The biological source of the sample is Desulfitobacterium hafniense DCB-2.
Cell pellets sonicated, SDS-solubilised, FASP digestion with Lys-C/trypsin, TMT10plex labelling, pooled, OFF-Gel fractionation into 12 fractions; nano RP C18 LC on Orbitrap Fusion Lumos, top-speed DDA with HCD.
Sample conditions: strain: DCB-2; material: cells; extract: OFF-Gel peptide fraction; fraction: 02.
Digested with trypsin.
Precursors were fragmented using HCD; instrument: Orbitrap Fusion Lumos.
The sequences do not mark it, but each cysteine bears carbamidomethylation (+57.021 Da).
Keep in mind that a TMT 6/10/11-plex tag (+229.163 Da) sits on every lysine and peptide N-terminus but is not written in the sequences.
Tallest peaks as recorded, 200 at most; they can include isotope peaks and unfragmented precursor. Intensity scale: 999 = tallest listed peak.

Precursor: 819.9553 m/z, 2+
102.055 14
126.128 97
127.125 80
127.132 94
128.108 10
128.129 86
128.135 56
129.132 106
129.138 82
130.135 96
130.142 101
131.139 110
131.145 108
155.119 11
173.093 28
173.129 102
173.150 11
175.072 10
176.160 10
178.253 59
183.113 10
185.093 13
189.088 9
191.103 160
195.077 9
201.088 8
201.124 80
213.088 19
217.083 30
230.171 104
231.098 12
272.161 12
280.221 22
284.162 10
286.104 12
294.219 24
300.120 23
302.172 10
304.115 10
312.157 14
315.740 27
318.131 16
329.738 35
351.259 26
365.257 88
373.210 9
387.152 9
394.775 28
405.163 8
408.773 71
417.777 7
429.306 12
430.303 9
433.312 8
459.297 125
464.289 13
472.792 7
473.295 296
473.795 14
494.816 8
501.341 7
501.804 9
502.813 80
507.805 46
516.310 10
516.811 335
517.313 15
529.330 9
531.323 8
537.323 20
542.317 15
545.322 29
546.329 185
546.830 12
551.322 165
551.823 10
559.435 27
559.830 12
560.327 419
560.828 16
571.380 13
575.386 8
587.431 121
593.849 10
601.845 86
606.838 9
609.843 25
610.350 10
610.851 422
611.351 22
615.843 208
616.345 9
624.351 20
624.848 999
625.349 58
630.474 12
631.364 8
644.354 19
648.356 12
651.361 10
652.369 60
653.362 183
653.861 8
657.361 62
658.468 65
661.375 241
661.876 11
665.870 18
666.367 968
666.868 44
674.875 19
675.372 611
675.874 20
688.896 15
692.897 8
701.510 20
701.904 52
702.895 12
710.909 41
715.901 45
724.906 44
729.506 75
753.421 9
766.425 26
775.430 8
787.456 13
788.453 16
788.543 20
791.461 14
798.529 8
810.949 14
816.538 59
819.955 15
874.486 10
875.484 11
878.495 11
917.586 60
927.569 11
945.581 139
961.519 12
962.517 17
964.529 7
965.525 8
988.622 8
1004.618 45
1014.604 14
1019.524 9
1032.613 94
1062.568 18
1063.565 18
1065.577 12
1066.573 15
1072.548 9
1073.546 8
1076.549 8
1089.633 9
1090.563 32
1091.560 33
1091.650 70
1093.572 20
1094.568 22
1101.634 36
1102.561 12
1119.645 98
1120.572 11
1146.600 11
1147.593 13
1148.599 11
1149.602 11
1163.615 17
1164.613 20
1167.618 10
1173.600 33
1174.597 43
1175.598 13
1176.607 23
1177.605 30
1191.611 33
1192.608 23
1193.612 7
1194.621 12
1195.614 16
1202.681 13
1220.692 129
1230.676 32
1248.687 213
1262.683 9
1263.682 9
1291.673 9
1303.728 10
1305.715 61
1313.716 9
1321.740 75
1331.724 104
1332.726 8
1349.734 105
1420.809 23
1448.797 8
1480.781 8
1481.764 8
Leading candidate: KAASESSETVTA (0.99)
Theoretical neutral mass: 1637.8878 Da
Mass error: +5.0 ppm
Backbone bonds with an ion: 11 of 11
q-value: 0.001
Precursor neutral mass: 1637.896 Da
Peaks accounted for: 102.055 E immonium, 126.128 reporter ion, 127.125 reporter ion, 127.132 reporter ion, 128.129 reporter ion, 128.135 reporter ion, 129.132 reporter ion, 129.138 reporter ion, 130.135 reporter ion, 130.142 reporter ion, 131.139 reporter ion, 131.145 reporter ion, 173.093 y2-H2O+, 173.129 int TV-CO, 175.072 int SS, 183.113 int TV-H2O, 189.088 int SE-CO, 191.103 y2+, 201.124 int TV, 213.088 int ET-H2O, 217.083 int SE, 230.171 whole tag, 231.098 int ET, 272.161 y3-H2O+, 284.162 int TVT-H2O, 286.104 int SES-H2O, 300.120 int SET-H2O, 302.172 int TVT, 304.115 int SES, 318.131 int SET, 373.210 y4-H2O+, 405.163 int SSET, 507.805 b6-H2O++, 516.811 b6++, 517.313 b6++ isotope, 551.322 b7-H2O++, 551.823 b7-H2O++ isotope, 559.435 a1+, 560.327 b7++, 560.828 b7++ isotope, 587.431 b1+, 615.843 b8-H2O++, 616.345 b8-H2O++ isotope, 624.848 b8++, 625.349 b8++ isotope, 630.474 a2+, 658.468 b2+, 666.367 b9-H2O++, 666.868 b9-H2O++ isotope, 675.372 b9++, 675.874 b9++ isotope, 701.510 a3+, 715.901 b10-H2O++, 724.906 b10++, 729.506 b3+, 766.425 b11-H2O++, 775.430 b11++, 788.543 a4+, 798.529 b4-H2O+, 810.949 prec-H2O++, 816.538 b4+, 819.955 prec++, 917.586 a5+, 927.569 b5-H2O+, 945.581 b5+, 1004.618 a6+, 1014.604 b6-H2O+, 1032.613 b6+, 1091.650 a7+, 1101.634 b7-H2O+, 1119.645 b7+, 1220.692 a8+, 1230.676 b8-H2O+, 1248.687 b8+, 1321.740 a9+, 1331.724 b9-H2O+, 1332.726 b9-H2O+ isotope, 1349.734 b9+, 1420.809 a10+, 1448.797 b10+